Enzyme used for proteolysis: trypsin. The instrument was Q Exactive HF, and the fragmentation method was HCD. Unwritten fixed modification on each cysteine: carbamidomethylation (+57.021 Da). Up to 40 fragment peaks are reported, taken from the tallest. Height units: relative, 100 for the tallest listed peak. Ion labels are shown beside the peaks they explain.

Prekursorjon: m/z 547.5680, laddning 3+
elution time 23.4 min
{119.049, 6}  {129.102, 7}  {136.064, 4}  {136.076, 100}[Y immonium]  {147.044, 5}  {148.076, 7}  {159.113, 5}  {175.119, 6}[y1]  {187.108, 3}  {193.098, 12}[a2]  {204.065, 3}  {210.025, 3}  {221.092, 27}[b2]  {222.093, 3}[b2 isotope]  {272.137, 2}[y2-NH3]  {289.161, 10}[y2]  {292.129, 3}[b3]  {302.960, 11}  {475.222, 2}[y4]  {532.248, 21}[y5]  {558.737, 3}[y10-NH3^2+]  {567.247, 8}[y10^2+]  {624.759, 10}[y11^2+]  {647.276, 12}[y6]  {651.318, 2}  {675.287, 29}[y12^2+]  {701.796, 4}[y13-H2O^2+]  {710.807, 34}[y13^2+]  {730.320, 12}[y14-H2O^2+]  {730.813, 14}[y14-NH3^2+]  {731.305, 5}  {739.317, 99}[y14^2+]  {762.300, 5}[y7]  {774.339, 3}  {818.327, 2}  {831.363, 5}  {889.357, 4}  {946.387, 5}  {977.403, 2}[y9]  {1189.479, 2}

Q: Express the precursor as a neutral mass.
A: The value is 1639.682 Da, the product of (m/z − 1.00728) and 3.

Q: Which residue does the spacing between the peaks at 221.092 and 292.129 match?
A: The interval measures 71.037 and matches alanine (A), residue mass 71.037.

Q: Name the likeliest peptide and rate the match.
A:
  YGATDRSQDDGGENR, 99%

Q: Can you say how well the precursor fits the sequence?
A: Error -0.1 ppm vs. calculated m/z 547.5680.

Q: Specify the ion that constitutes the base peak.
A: Identity of m/z 136.076: Y immonium - the immonium ion of tyrosine.